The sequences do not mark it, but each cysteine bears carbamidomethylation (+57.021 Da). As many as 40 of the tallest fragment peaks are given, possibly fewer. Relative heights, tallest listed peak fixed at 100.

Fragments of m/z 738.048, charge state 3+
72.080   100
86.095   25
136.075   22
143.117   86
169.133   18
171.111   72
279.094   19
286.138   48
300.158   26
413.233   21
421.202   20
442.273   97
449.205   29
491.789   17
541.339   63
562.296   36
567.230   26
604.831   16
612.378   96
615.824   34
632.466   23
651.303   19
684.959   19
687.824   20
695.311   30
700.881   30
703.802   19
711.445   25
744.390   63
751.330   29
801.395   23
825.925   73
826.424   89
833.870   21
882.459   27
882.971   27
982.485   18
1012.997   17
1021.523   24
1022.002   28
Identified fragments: 442.273 y4 | 541.339 y5 +V | 612.378 y6 +A | 711.445 y7 +V | 491.789 y10^2 +AAE | 615.824 y12^2 +PE[Cation:Na] | 700.881 y14^2 +GI | 744.390 y15^2 +S | 825.925 y16^2 +Y | 882.459 y17^2 +L | 1021.523 y19^2 +DY | 171.111 b2 +AV | 286.138 b3 +D | 449.205 b4 +Y | 562.296 b5 +L | 982.485 b9 | 1012.997 y19-NH3^2 | 143.117 a2 | 279.094 internal-DY | 72.080 imm V | 86.095 imm L/I | 136.075 imm Y | 826.424 y16^2 isotope
Peptide: AVDYLYSGIPEAAEVAVPVAR, carrying a sodium ion in place of a proton (+21.982 Da) at an undetermined site
Conf.: fairly confident
From protein: Ubiquitin receptor RAD23 (L484_004410, W9SKK2) | Position in protein: 231-251

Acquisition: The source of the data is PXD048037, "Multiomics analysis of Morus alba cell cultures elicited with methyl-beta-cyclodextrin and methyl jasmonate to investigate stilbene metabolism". Derived from Morus alba. Protease used: trypsin. Precursors were fragmented using CID; instrument: 6550 iFunnel Q-TOF LC/MS.